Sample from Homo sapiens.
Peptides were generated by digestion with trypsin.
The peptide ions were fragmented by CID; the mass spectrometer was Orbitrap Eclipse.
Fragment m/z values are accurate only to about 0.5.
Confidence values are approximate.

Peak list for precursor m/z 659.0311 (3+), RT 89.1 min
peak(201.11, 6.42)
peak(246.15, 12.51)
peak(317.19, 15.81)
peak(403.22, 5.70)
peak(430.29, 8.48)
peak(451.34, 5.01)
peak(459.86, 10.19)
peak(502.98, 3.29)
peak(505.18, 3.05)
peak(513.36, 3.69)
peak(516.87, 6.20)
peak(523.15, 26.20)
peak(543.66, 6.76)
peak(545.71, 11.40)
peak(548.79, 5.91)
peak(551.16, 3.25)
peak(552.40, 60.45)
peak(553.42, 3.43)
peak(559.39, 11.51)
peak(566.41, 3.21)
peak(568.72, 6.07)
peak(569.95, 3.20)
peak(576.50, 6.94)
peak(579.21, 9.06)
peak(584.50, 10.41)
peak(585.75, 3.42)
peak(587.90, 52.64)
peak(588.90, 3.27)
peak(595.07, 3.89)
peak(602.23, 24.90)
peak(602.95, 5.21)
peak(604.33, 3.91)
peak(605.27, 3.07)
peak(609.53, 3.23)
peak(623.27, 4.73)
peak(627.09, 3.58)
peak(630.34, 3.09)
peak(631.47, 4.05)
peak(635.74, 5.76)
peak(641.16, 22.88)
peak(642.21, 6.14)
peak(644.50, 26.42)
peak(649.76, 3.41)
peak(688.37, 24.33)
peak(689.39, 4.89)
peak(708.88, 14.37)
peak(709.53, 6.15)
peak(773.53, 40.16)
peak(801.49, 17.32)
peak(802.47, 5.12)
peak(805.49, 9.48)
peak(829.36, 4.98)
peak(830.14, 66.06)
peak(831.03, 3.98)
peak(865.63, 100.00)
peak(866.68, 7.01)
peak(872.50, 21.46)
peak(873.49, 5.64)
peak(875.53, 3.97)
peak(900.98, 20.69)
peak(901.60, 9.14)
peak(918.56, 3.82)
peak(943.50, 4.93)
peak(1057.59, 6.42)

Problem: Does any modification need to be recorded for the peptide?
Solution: Yes, record a TMTpro tag on the N-terminus.

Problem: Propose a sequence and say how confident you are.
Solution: (tmtpro)-AAASAELNAALEELAAR
Probability correct: 0.99

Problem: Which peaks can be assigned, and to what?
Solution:
246.15: y2
317.19: y3
430.29: y4
459.86: b7++
516.87: b8++
552.40: b9++
559.39: y5
585.75: y11++
587.90: b10++
644.50: b11++
688.37: y6
689.39: y6 iso1
708.88: b12++
773.53: b13++
801.49: y7
802.47: y7 iso1
805.49: b6
830.14: b14++
865.63: b15++
872.50: y8
873.49: y8 iso1
900.98: b16++
918.56: b7
943.50: y9
1057.59: y10

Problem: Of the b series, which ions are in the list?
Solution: b6, b7, b8, b9, b10, b11, b12, b13, b14, b15 and b16.

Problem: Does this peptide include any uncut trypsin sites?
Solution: No missed sites.

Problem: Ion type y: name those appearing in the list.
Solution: y2, y3, y4, y5, y6, y7, y8, y9, y10 and y11.

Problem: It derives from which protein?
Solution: F-box/LRR-repeat protein 8 (FBXL8, Q96CD0), residues 310 to 326.